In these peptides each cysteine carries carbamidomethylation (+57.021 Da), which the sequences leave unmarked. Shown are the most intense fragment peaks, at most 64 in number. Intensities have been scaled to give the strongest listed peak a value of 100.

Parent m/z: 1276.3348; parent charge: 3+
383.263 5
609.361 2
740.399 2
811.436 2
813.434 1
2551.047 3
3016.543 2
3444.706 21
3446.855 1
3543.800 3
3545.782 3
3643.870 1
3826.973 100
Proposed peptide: LAVVPEMAPVVQVLVYSMLPSETVIAHSMNFPTEK
Match confidence: tentative, 60%
Precursor neutral mass: 3825.983 Da
Ions assigned: 3826.973 (p); 3444.706 (y31); 383.263 (b4); 3543.800 (y32); 740.399 (b7); 811.436 (b8); 3016.543 (y27); 609.361 (b6)

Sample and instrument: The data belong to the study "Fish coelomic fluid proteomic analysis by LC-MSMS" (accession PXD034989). Protease for the digest: trypsin. The peptides were measured on timsTOF Pro.